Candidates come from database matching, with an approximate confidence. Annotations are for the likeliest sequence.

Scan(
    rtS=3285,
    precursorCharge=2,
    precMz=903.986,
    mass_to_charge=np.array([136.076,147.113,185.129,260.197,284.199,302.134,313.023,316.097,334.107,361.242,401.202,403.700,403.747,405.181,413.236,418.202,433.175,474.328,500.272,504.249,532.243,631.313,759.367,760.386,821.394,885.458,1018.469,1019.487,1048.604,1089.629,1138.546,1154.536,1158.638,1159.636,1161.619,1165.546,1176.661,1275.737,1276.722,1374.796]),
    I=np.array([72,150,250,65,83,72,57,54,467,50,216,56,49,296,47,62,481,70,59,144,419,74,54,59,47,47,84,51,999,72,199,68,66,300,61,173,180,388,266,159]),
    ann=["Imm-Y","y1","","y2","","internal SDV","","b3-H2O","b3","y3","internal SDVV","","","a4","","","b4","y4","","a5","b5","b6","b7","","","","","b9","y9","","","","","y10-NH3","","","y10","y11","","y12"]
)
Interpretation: MSDVVVQPYNSLLTLK
Confidence: 0.99
Chemical formula: C81H135N19O25S
Theoretical neutral mass: 1805.9597 Da
Matched intensity: 73%
Bond coverage: 10 of 15

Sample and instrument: The sample derives from Homo sapiens. The fragments were produced by HCD.